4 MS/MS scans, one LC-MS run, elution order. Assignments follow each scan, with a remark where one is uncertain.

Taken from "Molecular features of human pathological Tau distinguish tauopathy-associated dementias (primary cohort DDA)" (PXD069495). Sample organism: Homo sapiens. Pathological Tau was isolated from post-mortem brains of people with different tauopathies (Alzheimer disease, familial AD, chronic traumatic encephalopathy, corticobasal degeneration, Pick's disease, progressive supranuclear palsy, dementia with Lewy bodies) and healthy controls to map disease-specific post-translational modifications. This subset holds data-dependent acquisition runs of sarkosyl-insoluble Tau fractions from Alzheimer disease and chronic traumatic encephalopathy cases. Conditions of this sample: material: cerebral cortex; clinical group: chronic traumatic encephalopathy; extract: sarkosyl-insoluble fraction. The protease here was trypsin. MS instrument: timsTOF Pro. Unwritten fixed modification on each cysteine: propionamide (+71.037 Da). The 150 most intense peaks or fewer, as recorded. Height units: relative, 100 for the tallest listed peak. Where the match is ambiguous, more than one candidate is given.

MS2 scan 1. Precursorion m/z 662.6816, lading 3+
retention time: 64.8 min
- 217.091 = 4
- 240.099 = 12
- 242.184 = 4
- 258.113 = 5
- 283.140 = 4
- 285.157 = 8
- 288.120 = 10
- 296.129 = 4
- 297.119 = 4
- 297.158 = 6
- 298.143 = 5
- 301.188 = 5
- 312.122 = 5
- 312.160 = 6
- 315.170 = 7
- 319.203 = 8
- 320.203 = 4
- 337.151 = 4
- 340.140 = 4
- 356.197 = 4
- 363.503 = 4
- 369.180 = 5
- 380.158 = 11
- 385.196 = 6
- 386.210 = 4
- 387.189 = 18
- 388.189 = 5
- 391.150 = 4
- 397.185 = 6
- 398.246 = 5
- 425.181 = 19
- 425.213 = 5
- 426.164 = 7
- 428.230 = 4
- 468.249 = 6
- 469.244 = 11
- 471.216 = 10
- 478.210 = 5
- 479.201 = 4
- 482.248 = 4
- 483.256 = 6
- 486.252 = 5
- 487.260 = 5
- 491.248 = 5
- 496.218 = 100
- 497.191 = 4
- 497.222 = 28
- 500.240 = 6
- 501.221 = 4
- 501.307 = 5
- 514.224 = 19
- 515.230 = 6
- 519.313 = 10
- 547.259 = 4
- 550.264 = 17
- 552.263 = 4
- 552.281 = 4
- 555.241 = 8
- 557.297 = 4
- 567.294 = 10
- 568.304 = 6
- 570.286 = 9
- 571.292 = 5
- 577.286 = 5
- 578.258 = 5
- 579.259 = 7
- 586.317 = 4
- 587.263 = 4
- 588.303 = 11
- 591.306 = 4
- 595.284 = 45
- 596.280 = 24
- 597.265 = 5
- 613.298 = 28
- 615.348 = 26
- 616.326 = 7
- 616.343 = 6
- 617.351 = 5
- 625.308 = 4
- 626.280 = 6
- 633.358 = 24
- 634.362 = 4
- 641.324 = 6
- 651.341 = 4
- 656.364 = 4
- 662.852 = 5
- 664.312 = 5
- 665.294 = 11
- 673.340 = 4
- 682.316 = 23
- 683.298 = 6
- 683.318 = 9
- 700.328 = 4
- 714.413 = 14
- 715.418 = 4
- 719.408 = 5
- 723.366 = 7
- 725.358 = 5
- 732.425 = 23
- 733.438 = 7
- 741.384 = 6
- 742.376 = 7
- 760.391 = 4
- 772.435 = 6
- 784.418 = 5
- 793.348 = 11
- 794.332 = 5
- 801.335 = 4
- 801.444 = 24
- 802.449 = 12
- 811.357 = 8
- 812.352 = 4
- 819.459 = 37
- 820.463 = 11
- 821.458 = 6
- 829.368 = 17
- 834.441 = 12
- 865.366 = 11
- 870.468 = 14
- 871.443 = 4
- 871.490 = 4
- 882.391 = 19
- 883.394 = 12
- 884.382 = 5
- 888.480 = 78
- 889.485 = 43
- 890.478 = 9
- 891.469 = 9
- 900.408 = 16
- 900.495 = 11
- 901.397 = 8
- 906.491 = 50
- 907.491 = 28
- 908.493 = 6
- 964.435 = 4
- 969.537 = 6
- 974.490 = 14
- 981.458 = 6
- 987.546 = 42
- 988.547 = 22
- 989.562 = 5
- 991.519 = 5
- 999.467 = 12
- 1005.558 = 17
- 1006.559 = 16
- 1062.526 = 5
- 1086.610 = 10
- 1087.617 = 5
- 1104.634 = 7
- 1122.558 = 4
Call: EQANAVSEAVVS[-18.0106]SVNTVATK
Chance of being right: 70%
Other possibilities: EQANAVSEAVVSS[-18.0106]VNTVATK [15%]
Positional isomers that this scan does not fully resolve.
Annotation, taking the likeliest candidate: b2-H2O (240.099) | b2 (258.113) | int(NAV) (285.157) | int(SEA) (288.120) | y3-H2O (301.188) | b3-NH3 (312.122) | y3 (319.203) | int(AVSE) (387.189) | int(AVSE) isotope (388.189) | b4-H2O (425.181) | b4-NH3 (426.164) | b5-H2O (496.218) | b5-NH3 (497.191) | b5-H2O isotope (497.222) | y5-H2O (501.307) | b5 (514.224) | b5 isotope (515.230) | y5 (519.313) | b6-H2O (595.284) | b6-NH3 (596.280) | b6 (613.298) | y6-H2O (615.348) | y6-NH3 (616.326) | y6 (633.358) | y6 isotope (634.362) | b7-H2O (682.316) | b7-NH3 (683.298) | b7-H2O isotope (683.318) | b7 (700.328) | y7-H2O (714.413) | y7-H2O isotope (715.418) | y7 (732.425) | y16 2+ (772.435) | y8-H2O (801.444) | y8-H2O isotope (802.449) | b8-H2O (811.357) | y8 (819.459) | y8 isotope (820.463) | b8 (829.368) | y9-H2O (870.468) | y9-NH3 (871.443) | b9-H2O (882.391) | b9-H2O isotope (883.394) | y9 (888.480) | y9 isotope (889.485) | b9 (900.408) | y10-H2O (969.537) | b10-H2O (981.458) | y10 (987.546) | y10 isotope (988.547) | b10 (999.467) | y11 (1086.610) | y11 isotope (1087.617)

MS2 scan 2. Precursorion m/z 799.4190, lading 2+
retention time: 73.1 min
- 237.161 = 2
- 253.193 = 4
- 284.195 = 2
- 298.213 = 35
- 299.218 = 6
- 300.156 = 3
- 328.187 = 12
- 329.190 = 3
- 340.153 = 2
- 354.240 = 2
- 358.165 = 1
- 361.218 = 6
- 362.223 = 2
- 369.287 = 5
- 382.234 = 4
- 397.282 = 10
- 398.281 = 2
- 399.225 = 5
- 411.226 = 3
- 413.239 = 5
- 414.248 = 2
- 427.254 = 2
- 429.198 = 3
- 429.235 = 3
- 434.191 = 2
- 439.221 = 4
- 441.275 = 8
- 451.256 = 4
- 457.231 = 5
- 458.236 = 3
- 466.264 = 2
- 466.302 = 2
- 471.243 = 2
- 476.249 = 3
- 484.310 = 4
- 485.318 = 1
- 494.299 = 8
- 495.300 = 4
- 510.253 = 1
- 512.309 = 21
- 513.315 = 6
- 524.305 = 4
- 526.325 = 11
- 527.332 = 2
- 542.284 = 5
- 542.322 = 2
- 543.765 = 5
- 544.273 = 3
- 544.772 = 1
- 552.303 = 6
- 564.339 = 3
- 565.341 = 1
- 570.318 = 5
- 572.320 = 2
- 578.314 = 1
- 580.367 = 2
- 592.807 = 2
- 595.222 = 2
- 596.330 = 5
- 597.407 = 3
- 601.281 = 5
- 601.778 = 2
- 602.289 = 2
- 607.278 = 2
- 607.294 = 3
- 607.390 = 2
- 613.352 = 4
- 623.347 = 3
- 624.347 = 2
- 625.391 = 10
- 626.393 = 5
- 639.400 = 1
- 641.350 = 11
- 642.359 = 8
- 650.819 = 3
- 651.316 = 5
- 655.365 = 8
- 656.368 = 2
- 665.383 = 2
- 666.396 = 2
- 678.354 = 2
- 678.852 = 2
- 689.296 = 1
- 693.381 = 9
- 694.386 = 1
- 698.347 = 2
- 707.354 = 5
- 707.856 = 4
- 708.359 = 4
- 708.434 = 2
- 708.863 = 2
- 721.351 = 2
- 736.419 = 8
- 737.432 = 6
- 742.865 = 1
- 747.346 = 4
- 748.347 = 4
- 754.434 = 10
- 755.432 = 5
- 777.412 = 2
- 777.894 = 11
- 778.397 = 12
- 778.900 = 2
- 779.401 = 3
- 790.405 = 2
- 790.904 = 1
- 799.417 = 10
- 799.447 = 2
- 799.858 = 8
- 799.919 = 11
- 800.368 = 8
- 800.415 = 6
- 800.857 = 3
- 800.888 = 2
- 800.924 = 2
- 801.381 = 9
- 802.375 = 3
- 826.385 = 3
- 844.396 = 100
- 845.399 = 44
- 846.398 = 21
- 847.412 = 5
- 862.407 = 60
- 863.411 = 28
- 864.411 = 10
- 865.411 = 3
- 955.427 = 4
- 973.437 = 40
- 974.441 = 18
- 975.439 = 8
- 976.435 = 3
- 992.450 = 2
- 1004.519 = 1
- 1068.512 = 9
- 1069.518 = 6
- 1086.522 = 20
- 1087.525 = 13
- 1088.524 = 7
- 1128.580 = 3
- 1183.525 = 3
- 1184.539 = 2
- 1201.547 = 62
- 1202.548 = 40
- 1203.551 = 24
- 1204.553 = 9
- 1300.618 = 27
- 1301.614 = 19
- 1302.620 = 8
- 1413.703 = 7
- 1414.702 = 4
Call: AILVDLEPGT[-18.0106]MDSVR
Chance of being right: 85%
Chemical formula: C69H116N18O23S
Monoisotopic mass: 1596.8181 Da
Annotation: b3 (298.213) | b3 isotope (299.218) | int(LVD) (328.187) | int(LVD) isotope (329.190) | y3 (361.218) | y3 isotope (362.223) | a4 (369.287) | b4 (397.282) | int(VDLE) (457.231) | y4-H2O (458.236) | y4 (476.249) | a5 (484.310) | b5-H2O (494.299) | b5-H2O isotope (495.300) | b5 (512.309) | b5 isotope (513.315) | y10 2+ (543.765) | y11 2+ (601.281) | y11 2+ isotope (601.778) | y5 (607.294) | b6-H2O (607.390) | b6 (625.391) | b6 isotope (626.393) | y12 2+ (650.819) | y13-H2O 2+ (698.347) | y13 2+ (707.354) | y13 2+ isotope (707.856) | y13 2+ 2nd isotope (708.359) | y13 2+ 3rd isotope (708.863) | b7-H2O (736.419) | y7 (747.346) | y7 isotope (748.347) | b7 (754.434) | b7 isotope (755.432) | precursor-H2O 2+ (790.405) | precursor-H2O 2+ isotope (790.904) | precursor 2+ (799.417) | precursor 2+ isotope (799.919) | precursor 2+ 2nd isotope (800.415) | y8-H2O (826.385) | y8 (844.396) | y8 isotope (845.399) | y8 2nd isotope (846.398) | y9-H2O (955.427) | y9 (973.437) | y9 isotope (974.441) | y9 2nd isotope (975.439) | y9 3rd isotope (976.435) | y10-H2O (1068.512) | y10-H2O isotope (1069.518) | y10 (1086.522) | y10 isotope (1087.525) | y10 2nd isotope (1088.524) | y11-H2O (1183.525) | y11-H2O isotope (1184.539) | y11 (1201.547) | y11 isotope (1202.548) | y11 2nd isotope (1203.551) | y11 3rd isotope (1204.553) | y12 (1300.618) | y12 isotope (1301.614) | y12 2nd isotope (1302.620) | y13 (1413.703) | y13 isotope (1414.702)

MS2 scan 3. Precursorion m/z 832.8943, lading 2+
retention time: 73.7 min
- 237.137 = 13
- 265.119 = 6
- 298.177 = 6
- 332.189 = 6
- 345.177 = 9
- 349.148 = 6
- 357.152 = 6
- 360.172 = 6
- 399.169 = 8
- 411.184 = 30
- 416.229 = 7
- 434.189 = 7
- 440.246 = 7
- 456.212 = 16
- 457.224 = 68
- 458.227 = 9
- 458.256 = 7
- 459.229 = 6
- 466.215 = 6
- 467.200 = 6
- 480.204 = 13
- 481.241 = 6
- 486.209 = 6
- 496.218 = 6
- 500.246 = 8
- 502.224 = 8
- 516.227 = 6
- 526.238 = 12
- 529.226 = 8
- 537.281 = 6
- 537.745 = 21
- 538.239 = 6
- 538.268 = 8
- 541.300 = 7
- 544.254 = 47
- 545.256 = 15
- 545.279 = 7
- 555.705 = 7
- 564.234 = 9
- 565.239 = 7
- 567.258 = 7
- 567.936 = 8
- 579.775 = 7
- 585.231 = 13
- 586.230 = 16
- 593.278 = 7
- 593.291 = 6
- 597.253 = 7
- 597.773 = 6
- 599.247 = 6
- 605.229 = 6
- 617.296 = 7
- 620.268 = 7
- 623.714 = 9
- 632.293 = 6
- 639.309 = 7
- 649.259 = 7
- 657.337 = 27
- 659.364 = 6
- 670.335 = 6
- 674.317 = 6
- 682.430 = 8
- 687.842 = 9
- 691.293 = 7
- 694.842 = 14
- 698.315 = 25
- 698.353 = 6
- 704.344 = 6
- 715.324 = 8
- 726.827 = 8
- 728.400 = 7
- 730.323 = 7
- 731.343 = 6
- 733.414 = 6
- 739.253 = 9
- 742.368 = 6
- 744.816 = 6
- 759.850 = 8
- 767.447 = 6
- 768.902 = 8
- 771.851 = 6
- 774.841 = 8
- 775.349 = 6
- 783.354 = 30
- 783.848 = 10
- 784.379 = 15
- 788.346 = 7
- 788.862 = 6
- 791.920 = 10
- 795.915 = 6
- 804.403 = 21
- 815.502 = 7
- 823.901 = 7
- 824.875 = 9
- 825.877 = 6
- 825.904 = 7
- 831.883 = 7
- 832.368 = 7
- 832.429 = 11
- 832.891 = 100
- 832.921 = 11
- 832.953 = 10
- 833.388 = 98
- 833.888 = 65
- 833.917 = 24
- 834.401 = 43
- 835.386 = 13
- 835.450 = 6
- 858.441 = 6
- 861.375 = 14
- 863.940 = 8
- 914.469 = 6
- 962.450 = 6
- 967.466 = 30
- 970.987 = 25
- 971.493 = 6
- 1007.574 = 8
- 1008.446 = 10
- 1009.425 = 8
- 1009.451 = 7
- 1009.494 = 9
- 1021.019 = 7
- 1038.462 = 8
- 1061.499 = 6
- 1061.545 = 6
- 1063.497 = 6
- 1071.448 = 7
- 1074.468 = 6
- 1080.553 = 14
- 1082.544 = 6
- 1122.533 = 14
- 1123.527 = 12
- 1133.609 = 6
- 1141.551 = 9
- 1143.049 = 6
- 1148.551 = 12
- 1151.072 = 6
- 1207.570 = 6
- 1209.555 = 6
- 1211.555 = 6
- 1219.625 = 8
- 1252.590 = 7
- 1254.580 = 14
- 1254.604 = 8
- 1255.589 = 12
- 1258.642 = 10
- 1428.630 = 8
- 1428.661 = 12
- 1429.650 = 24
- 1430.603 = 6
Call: VHCCLYFISPFGH
Chance of being right: 99%
Chemical formula: C78H109N19O18S2
Monoisotopic mass: 1663.7639 Da
Cleavage: one end was not made by the enzyme
Annotation: b2 (237.137) | int(ISP) (298.177) | y3 (360.172) | b3 (411.184) | y4 (457.224) | y4 isotope (458.227) | y4 2nd isotope (459.229) | y5-H2O (526.238) | y5 (544.254) | y5 isotope (545.256) | b4 (585.231) | int(HCCL) (599.247) | y6 (657.337) | b5 (698.315) | y12 2+ (783.354) | y7 (804.403) | precursor-H2O 2+ (823.901) | precursor 2+ (832.891) | a6 (833.388) | b6 (861.375) | y8 (967.466) | b7 (1008.446) | b7 isotope (1009.451) | y9 (1080.553) | y10 (1254.604) | y11 (1428.630)

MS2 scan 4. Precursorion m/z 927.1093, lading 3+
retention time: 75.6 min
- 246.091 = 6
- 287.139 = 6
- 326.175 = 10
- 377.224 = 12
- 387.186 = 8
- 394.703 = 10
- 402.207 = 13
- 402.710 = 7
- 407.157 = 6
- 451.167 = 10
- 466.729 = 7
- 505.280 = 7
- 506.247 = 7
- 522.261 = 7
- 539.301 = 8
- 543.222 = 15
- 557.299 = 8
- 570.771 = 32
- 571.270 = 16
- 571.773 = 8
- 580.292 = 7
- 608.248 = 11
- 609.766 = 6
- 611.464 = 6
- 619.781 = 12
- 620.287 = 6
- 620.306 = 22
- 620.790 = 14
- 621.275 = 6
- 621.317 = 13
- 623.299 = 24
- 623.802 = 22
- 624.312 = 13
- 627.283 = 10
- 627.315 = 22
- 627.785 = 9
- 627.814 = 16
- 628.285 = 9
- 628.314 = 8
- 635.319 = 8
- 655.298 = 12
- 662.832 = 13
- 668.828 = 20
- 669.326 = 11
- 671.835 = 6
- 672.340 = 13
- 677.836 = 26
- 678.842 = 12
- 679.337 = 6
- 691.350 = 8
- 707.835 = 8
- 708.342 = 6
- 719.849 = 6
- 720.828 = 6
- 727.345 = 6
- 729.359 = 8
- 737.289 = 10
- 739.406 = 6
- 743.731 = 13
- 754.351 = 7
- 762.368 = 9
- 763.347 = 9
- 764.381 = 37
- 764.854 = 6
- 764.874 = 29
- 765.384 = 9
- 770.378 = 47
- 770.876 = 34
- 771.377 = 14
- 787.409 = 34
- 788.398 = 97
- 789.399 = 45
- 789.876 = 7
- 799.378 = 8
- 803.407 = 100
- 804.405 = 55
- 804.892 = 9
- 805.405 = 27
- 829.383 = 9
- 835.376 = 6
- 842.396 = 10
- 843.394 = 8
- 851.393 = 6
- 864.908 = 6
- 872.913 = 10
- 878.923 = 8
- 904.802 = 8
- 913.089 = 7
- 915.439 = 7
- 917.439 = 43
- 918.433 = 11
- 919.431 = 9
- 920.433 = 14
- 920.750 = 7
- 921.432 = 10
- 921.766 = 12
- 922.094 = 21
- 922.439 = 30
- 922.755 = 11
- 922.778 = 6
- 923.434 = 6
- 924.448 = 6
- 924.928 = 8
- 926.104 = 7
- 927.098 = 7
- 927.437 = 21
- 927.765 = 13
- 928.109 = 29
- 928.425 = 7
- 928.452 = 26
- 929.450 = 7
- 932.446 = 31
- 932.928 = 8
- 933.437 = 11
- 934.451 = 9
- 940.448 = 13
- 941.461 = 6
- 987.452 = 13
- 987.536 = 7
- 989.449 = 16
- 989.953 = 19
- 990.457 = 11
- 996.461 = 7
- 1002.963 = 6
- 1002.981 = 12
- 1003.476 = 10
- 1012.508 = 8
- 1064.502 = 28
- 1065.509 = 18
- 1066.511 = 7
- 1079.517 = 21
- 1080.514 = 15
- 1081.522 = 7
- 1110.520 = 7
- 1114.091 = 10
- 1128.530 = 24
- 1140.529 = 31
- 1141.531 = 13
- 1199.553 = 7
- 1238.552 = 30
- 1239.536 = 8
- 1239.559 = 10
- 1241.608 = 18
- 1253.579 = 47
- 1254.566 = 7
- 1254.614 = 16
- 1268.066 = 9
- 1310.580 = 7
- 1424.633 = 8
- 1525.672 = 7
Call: AYHEQLTVAEITNACFEPAN[+0.9840]QMVK
Chance of being right: 85%
Chemical formula: C121H187N31O40S2
Monoisotopic mass: 2778.2993 Da
Annotation: y3 (377.224) | y7 2+ (394.703) | int(CFE) (451.167) | y4 (505.280) | int(PAN[+0.9840]QM) (543.222) | y10 2+ (619.781) | y10 2+ isotope (620.287) | y5 (620.306) | y11 2+ (655.298) | y6 (691.350) | b13-NH3 2+ (727.345) | y7 (788.398) | y7 isotope (789.399) | y8 (917.439) | b17-H2O 2+ (987.452) | b17 2+ (996.461) | y9 (1064.502) | y9 isotope (1065.509) | y9 2nd isotope (1066.511) | y10 (1238.552) | y10 isotope (1239.559)